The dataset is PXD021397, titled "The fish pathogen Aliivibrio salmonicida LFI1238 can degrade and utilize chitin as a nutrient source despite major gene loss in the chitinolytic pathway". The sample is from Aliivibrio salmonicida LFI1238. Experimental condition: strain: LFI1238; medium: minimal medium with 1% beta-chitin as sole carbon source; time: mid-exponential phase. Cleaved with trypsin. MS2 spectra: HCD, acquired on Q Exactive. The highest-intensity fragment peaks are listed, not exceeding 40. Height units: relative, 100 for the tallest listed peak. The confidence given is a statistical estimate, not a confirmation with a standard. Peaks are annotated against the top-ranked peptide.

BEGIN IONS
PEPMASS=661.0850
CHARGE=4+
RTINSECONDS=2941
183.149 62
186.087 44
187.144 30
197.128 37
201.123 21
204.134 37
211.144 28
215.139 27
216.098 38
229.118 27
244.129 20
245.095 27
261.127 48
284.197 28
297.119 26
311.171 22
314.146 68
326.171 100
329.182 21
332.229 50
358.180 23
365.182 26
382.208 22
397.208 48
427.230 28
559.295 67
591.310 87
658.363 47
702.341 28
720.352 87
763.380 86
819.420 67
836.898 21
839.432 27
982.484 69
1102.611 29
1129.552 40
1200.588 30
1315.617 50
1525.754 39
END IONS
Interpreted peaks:
204.134 y2
332.229 y3
591.310 y6
720.352 y7
819.420 y8
982.484 y9
1129.552 y10
1200.588 y11
1315.617 y12
1525.754 y14
763.380 y14²⁺
836.898 y15²⁺
186.087 b2
314.146 b3
427.230 b4
702.341 y7-H2O
297.119 b3-NH3
839.432 b8-NH3
183.149 internal-PL-CO
187.144 internal-LT-CO
197.128 internal-LT-H2O
201.123 internal-LS
211.144 internal-PL
215.139 internal-LT
216.098 internal-SQ
229.118 internal-LD
244.129 internal-DK
245.095 internal-M[Oxidation]P
261.127 internal-LM[Oxidation]
311.171 internal-QLS-H2O
326.171 internal-PLD
329.182 internal-QLS
358.180 internal-LM[Oxidation]P
397.208 internal-PLDA
Candidates:
#1 ANQLSQLTLM[Oxidation]PLDAFYVEGSDKGK | very strong
Formula: C116H185N29O39S; Precursor error: +0.1 ppm; Matched intensity: 87%; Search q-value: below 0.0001; Protein: Cytochrome c (VSAL_II0462, B6ER86); Protein's organism: Aliivibrio salmonicida; Measured neutral mass: 2640.311 Da; Order taken from the database: A1-N2, S5-L9, P11-L12, G19-D21, G23-K24